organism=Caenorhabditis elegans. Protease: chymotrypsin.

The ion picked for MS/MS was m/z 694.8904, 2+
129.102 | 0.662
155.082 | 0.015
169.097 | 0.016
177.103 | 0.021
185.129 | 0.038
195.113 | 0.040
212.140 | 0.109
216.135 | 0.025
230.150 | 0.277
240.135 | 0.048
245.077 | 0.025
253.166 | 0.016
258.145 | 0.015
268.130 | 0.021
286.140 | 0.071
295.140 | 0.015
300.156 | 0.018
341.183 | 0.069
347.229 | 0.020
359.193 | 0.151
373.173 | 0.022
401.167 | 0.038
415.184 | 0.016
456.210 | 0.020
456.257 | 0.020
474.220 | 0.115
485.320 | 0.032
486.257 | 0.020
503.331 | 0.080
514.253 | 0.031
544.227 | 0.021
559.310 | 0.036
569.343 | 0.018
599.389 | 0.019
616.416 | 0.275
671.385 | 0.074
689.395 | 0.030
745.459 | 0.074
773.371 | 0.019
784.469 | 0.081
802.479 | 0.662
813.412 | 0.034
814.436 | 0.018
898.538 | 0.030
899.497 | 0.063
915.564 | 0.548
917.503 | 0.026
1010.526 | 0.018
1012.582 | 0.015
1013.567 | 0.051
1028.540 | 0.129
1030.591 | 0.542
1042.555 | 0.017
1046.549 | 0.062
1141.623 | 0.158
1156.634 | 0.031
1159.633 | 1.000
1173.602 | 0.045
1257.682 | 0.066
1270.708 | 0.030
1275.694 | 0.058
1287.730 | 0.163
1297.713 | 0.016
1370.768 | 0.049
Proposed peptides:
  TKEDLGEIRSKL | near certain
Modified residues: none | Chemical formula: C59H105N17O21 | Mass error: -0.6 ppm | Matched intensity: 75% | Backbone bonds with an ion: 10 of 11 | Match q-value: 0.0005 | From protein: Large ribosomal subunit protein uL10 (rplp-0, Q93572) | Residues: 91-102 | Observed mass: 1387.766 Da
Annotation:
212.140  b2-H2O
216.135  internal SK
230.150  b2
240.135  internal KE-H2O
245.077  internal ED
258.145  internal KE
286.140  internal DLG
300.156  internal LGE
341.183  b3-H2O
347.229  y3
359.193  b3
373.173  internal KED
415.184  internal EDLG
456.210  b4-H2O
456.257  internal GEIR
474.220  b4
485.320  y4-H2O
486.257  internal KEDL
503.331  y4
599.389  y5-NH3
616.416  y5
745.459  y6
773.371  b7
784.469  y7-H2O
802.479  y7
898.538  y8-NH3
915.564  y8
1012.582  y9-H2O
1013.567  y9-NH3
1030.591  y9
1042.555  b9
1141.623  y10-H2O
1159.633  y10
1257.682  b11
1270.708  y11-NH3
1287.730  y11